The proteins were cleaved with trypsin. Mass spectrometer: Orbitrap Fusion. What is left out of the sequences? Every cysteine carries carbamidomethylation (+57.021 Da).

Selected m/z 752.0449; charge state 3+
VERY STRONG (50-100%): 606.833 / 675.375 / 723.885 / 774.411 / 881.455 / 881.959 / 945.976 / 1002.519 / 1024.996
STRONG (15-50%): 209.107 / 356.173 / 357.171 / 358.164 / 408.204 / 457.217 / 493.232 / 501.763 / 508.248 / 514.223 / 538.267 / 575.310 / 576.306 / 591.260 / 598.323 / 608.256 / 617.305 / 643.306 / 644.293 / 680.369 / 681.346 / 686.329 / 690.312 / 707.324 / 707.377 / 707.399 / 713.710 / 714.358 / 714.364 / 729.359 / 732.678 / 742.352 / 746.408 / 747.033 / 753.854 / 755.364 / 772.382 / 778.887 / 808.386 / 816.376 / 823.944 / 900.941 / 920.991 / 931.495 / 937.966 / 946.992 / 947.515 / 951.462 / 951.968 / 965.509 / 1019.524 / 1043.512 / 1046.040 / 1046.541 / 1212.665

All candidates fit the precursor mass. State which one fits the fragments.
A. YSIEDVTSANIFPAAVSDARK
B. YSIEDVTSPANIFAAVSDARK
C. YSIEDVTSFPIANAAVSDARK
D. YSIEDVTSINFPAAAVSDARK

C, YSIEDVTSFPIANAAVSDARK. The number of matched b and y ions is 15 for A, 15 for B, 19 for C and 15 for D.

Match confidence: 0.99
Fragment assignments: 576.306 (y5+), 675.375 (y6+), 746.408 (y7+), 931.495 (y9+), 1002.519 (y10+), 501.763 (y10++), 1212.665 (y12+), 606.833 (y12++), 680.369 (y13++), 723.885 (y14++), 774.411 (y15++), 823.944 (y16++), 881.455 (y17++), 945.976 (y18++), 1046.040 (y20++), 493.232 (b4+), 608.256 (b5+), 707.324 (b6+), 808.386 (b7+), 598.323 (y12-NH3++), 881.959 (y17++ 13C), 1046.541 (y20++ 13C)
Further peaks fit a co-eluting peptide: AHFTWATQVGDKVFMPYMK, 3+, precursor 753.03. Ions: 356.173 (b3+), 457.217 (b4+), 538.267 (y4+), 816.376 (y6+)